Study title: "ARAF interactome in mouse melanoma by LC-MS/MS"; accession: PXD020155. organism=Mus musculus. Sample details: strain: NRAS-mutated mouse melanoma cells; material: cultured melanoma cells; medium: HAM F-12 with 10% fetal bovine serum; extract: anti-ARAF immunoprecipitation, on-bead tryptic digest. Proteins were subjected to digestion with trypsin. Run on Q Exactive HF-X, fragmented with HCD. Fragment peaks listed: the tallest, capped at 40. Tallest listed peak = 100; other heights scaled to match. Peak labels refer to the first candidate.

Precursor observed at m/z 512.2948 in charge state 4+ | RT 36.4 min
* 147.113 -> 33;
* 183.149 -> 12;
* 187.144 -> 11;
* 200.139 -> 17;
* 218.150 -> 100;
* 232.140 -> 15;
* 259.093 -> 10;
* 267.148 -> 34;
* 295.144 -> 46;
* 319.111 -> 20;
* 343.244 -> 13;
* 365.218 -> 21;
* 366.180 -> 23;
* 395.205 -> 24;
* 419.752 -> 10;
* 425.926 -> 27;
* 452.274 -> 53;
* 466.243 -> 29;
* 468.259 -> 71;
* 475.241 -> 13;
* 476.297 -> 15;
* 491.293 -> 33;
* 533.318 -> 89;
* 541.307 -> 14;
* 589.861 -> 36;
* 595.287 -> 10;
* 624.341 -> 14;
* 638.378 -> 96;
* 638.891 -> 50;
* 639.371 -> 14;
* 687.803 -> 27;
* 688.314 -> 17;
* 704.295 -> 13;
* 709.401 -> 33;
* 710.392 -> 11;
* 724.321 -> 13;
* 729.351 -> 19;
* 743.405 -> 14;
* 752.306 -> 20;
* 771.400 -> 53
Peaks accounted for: y7(2+) at 419.752, y8(2+) +L at 476.297, y9(2+) +N at 533.318, y10(2+) +L at 589.861, y11(2+) +P at 638.378, y11(3+) at 425.926, b5 at 541.307, b7 +TE at 771.400, b13(2+) at 710.392, b6-H2O at 624.341, a7 at 743.405
Peptide candidates:
#1 GVREVTEPLNLNPAKRPR, probability 90%
Modified residues: none; Monoisotopic mass: 2045.1494 Da; Backbone bonds with an ion: 7 of 17; Source protein: N-acylneuraminate cytidylyltransferase (Cmas, Q99KK2); Position in protein: 184-201; Protein's organism: Mus musculus; Stretches of unproven order: G1-V5, T6-E7, N12-P13, A14-R18